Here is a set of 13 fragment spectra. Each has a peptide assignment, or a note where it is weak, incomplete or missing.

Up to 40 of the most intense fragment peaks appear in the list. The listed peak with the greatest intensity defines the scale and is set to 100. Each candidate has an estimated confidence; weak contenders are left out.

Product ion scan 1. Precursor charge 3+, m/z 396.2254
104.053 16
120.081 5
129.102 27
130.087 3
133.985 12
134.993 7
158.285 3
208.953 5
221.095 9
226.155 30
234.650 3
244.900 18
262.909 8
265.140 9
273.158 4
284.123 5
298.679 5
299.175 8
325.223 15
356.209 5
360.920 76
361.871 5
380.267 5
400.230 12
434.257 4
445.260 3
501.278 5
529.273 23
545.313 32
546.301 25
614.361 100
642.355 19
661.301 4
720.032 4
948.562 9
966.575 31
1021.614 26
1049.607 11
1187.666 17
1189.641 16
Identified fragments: 545.313 y5, 273.158 y5^2, 529.273 b5, 642.355 b6, 129.102 y1-H2O, 130.087 y1-NH3, 104.053 imm M
First choice: MVINALNANVK (confidence 0.60)

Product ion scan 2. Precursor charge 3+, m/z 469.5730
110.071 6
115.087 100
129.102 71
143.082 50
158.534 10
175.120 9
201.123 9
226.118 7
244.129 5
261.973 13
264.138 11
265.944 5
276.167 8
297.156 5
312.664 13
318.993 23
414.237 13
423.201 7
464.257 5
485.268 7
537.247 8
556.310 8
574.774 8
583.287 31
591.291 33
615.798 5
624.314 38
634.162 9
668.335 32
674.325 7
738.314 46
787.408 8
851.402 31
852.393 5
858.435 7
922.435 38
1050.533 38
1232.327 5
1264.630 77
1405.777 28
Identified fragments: 175.120 y1, 276.167 y2, 423.201 y3, 537.247 y4, 738.314 y6, 851.402 y7, 922.435 y8, 1050.533 y9, 583.287 y10^2, 1264.630 y11, 668.335 y12^2, 143.082 b2, 485.268 b5, 556.310 b6, 674.325 y6-CH4SO, 787.408 y7-CH4SO, 858.435 y8-CH4SO, 574.774 y10-NH3^2, 624.314 y11-NH3^2, 115.087 a2, 201.123 internal LS, 244.129 internal DK, 414.237 internal AVDK
First choice: AAVDKALSNNM(ox)TR (confidence 0.99)
Error: -0.8 ppm

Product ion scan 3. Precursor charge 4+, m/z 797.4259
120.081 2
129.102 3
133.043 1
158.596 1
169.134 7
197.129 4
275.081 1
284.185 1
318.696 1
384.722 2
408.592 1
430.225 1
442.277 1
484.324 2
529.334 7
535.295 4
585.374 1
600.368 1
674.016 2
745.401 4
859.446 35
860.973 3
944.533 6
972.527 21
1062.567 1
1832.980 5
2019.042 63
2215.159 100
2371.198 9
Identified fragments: 529.334 y5, 600.368 y6, 2019.042 y19, 2215.159 y21, 484.324 b4, 585.374 b5, 745.401 b6, 859.446 b7, 430.225 b7^2, 972.527 b8, 535.295 b9^2, 129.102 y1-H2O, 284.185 b5-H2O^2, 944.533 a8, 169.134 internal PV-CO, 197.129 internal PV, 275.081 internal C(cam)N, 120.081 imm F, 133.043 imm C(cam)
First choice: RLLTTC(cam)NIPVPSDVRVATEFSETAPATLK (confidence 0.90)
Error: -0.3 ppm

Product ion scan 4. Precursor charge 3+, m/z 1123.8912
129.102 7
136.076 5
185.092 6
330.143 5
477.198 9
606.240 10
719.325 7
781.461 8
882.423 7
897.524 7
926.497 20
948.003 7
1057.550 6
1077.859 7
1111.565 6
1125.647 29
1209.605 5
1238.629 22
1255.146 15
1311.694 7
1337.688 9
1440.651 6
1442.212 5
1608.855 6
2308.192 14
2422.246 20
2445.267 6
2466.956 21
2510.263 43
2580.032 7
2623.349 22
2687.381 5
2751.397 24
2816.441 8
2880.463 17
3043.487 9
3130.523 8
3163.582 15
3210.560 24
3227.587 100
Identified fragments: 882.423 y7, 1209.605 y10, 1337.688 y11, 1608.855 y14, 2308.192 y20, 2422.246 y21, 1255.146 y22^2, 1311.694 y23^2, 2751.397 y24, 2880.463 y25, 3043.487 y26, 3130.523 y27, 3227.587 y28, 129.102 y1-H2O, 2445.267 y22-CH4SO, 2816.441 y25-CH4SO, 3163.582 y28-CH4SO, 3210.560 y28-NH3, 185.092 internal PS, 330.143 internal NSQ, 477.198 internal PSYE, 606.240 internal PSYEE, 719.325 internal PSYEEL, 136.076 imm Y
First choice: AAPSYEELSNSQELLETGIKVIDLM(ox)C(cam)PFAK (confidence 0.90)
Error: -0.1 ppm

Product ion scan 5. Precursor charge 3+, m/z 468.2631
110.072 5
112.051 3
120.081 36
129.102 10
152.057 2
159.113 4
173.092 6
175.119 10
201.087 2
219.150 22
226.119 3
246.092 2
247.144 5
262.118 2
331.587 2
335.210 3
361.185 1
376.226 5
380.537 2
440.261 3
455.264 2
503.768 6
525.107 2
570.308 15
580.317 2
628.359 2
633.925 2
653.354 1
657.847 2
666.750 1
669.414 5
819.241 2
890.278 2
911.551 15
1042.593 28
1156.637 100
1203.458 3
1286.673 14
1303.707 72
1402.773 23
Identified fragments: 175.119 y1, 669.414 y6, 335.210 y6^2, 911.551 y8, 1042.593 y9, 1156.637 y10, 1303.707 y11, 247.144 b2, 361.185 b3, 570.308 y10-NH3^2, 1286.673 y11-NH3, 219.150 a2, 1402.773 prec, 226.119 internal PGA, 246.092 internal NM, 262.118 internal FN, 120.081 imm F
First choice: VFNMNKPGALRR (confidence 0.99)
Error: +0.8 ppm

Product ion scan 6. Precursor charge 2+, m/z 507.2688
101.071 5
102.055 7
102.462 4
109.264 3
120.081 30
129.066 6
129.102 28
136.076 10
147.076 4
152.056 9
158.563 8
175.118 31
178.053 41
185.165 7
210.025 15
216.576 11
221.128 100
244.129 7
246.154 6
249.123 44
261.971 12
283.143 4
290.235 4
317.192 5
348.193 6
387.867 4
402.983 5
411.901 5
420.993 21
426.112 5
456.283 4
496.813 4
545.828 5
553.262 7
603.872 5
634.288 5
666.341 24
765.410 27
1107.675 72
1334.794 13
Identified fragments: 553.262 y5, 666.341 y6, 765.410 y7, 249.123 b2, 348.193 b3, 221.128 a2, 101.071 internal AG-CO, 129.066 internal AG, 244.129 internal DK, 456.283 internal VIDK, 120.081 imm F, 136.076 imm Y
First choice: TFVIDKAGY (confidence 0.90)
Error: +0.1 ppm

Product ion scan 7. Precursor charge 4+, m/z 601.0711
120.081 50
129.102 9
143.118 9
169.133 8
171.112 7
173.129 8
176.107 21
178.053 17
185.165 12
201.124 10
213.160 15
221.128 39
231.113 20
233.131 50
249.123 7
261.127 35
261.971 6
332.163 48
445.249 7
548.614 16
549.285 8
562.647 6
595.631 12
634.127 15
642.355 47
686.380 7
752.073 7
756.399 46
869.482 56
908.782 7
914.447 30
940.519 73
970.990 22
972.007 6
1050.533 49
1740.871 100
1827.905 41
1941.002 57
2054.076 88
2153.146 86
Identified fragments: 1050.533 y8, 548.614 y13^3, 1740.871 y14, 1827.905 y15, 914.447 y15^2, 1941.002 y16, 970.990 y16^2, 2054.076 y17, 2153.146 y18, 752.073 y19^3, 249.123 b2, 231.113 b2-H2O, 221.128 a2, 173.129 internal TV-CO, 185.165 internal VL-CO, 201.124 internal TV, 213.160 internal VL, 120.081 imm F
First choice: FTVLISPHVNKDARDQYEIR (confidence 0.90)
Error: +0.1 ppm

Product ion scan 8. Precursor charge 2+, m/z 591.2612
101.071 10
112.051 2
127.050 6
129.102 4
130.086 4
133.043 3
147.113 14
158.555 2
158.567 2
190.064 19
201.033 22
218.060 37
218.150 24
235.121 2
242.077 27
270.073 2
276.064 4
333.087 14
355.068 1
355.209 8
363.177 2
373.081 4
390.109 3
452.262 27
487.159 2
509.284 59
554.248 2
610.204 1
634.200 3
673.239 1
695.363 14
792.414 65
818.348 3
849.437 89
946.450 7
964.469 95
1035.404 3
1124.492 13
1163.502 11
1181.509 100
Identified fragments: 147.113 y1, 218.150 y2, 355.209 y3, 452.262 y4, 509.284 y5, 695.363 y6, 792.414 y7, 849.437 y8, 964.469 y9, 1124.492 y10, 218.060 b2, 333.087 b3, 390.109 b4, 487.159 b5, 673.239 b6, 1035.404 b10, 129.102 y1-H2O, 130.086 y1-NH3, 946.450 y9-H2O, 190.064 a2, 1181.509 prec, 235.121 internal PH, 276.064 internal C(cam)D, 363.177 internal GPHA, 133.043 imm C(cam)
First choice: GC(cam)DGPWGPHAK (confidence 0.99)
Error: -0.4 ppm

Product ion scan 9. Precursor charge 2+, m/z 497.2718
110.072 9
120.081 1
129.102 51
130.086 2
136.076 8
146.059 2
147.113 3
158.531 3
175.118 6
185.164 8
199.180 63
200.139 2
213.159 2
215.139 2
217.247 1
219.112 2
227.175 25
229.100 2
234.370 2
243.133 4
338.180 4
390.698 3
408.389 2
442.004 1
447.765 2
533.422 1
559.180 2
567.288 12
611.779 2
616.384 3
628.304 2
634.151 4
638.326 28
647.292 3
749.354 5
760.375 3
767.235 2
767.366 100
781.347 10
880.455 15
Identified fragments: 175.118 y1, 338.180 y2, 567.288 y4, 638.326 y5, 767.366 y6, 880.455 y7, 227.175 b2, 749.354 y6-H2O, 199.180 a2, 215.139 internal LE-CO, 243.133 internal LE, 136.076 imm Y
First choice: LLEATQYR (confidence 0.99)
Error: -0.0 ppm

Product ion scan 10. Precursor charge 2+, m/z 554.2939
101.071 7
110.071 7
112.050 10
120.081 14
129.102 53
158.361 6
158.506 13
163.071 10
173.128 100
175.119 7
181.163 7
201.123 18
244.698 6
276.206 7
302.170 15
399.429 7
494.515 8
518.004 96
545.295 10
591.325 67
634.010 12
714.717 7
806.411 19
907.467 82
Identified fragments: 175.119 y1, 591.325 y5, 806.411 y7, 907.467 y8, 201.123 b2, 302.170 b3, 173.128 a2, 545.295 prec-H2O^2, 101.071 imm Q
First choice: TVTSQPGVYR (confidence 0.90)
Error: +1.1 ppm

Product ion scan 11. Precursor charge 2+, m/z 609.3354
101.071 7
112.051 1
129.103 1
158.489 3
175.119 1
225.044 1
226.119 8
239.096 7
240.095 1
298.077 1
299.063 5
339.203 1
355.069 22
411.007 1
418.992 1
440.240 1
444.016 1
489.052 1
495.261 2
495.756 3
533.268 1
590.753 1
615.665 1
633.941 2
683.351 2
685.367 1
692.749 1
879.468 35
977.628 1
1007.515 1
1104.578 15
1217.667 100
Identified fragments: 683.351 y6, 879.468 y8, 440.240 y8^2, 1007.515 y9, 1104.578 y10, 339.203 b3, 129.103 y1-H2O, 495.261 y9-H2O^2, 495.756 y9-NH3^2, 1217.667 prec, 101.071 imm Q
First choice: LPQPVAEQAHK (confidence 0.90)
Error: -0.1 ppm

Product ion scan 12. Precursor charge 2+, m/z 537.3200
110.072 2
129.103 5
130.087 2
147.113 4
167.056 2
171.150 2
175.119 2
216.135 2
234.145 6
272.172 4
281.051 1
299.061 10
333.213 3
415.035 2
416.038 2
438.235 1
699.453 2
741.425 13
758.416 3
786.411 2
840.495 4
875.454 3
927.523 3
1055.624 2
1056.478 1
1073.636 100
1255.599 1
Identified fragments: 147.113 y1, 234.145 y2, 333.213 y3, 741.425 b7, 840.495 b8, 927.523 b9, 129.103 y1-H2O, 130.087 y1-NH3, 216.135 y2-H2O, 1073.636 prec
First choice: LRVSVADVSK (confidence 0.90)
Error: +1.3 ppm

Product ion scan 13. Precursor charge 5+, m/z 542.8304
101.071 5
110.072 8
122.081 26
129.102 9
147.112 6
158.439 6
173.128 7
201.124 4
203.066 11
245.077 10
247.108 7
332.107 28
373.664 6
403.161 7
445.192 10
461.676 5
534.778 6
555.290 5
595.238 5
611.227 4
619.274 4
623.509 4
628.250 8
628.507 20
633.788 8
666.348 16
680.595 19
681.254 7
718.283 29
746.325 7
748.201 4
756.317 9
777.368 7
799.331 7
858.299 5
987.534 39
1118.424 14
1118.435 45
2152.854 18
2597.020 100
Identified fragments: 147.112 y1, 746.325 y6, 373.664 y6^2, 1118.435 y9, 595.238 y10^2, 611.227 y15^3, 680.595 y17^3, 2152.854 y18, 718.283 y18^3, 2597.020 y22, 201.124 b2, 445.192 b4, 129.102 y1-H2O, 173.128 a2, 203.066 internal SD, 245.077 internal DE, 332.107 internal SDE, 101.071 imm Q, 110.072 imm H
First choice: ISDEIIAHC(cam)HQC(cam)GAPC(cam)DSHTNC(cam)K (confidence 0.90)
Error: +0.1 ppm

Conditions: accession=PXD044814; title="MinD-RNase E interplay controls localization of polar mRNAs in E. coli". Sample species: Escherichia coli. The sample was digested using trypsin. Instrument | Q Exactive Plus. Processing: isotope clusters collapsed and converted to charge 1; other peaks left as measured.